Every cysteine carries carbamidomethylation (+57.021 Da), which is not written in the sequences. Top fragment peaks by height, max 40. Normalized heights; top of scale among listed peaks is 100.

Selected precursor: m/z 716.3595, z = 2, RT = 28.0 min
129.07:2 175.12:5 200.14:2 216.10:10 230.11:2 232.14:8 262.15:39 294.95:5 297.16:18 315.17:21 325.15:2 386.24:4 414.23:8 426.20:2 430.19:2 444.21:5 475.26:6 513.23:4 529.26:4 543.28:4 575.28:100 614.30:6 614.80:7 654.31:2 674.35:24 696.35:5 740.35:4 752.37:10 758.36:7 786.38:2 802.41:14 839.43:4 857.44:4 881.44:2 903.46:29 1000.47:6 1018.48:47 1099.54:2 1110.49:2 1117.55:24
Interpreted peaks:
175.12	y1
262.15	y2
575.28	y5
674.35	y6
802.41	y7
903.46	y8
1018.48	y9
1117.55	y10
315.17	b3
414.23	b4
529.26	b5
758.36	b7
857.44	b8
1000.47	y9-H2O
1099.54	y10-H2O
614.30	y11-H2O^2
614.80	y11-NH3^2
297.16	b3-H2O
740.35	b7-H2O
839.43	b8-H2O
386.24	a4
216.10	internal-SQ
230.11	internal-TQ
430.19	internal-SQVD
444.21	internal-QVDT
Proposed peptide: VSQVDTQVPTDSR
Confidence: 99%
PTMs: none; Formula: C58H98N18O24; Measured neutral mass: 1430.704 Da

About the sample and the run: Source organism: Homo sapiens. Fragmentation by HCD.